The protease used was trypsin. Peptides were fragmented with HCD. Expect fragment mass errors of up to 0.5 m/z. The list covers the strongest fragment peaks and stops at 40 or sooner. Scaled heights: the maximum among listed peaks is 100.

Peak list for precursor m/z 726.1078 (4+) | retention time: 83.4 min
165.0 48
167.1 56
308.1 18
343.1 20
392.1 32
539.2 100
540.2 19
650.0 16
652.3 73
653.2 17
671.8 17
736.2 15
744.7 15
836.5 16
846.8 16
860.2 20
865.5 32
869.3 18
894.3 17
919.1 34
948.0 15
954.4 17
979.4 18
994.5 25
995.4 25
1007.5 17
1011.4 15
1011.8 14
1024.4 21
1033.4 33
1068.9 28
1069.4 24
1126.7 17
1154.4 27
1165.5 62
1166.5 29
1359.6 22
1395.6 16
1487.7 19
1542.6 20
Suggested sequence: FC[Carbamidomethyl]ADRPFLFFIQH[Carbamidomethyl]GNTGAILFC[Carbamidomethyl]GR [75%]
Fragment annotation: 392.1 is y3, 539.2 is y4, 652.3 is y5, 836.5 is y7, 994.5 is y9, 1165.5 is y11, 1359.6 is y12, 1487.7 is y13, 948.0 is y16++, 1126.7 is y19++, 919.1 is y23+++, 308.1 is b2, 894.3 is b7, 1007.5 is b8, 1154.4 is b9, 1542.6 is b12, 869.3 is b13++, 954.4 is b15++, 1033.4 is b17++, 1068.9 is b18++, 995.4 is y17-H2O++, 1024.4 is b17-H2O++, 979.4 is a8, 744.7 is y13++ or b19-H2O+++, 865.5 is y22+++ or y15-H2O++, 540.2 is y4 iso1, 653.2 is y5 iso1, 1166.5 is y11 iso1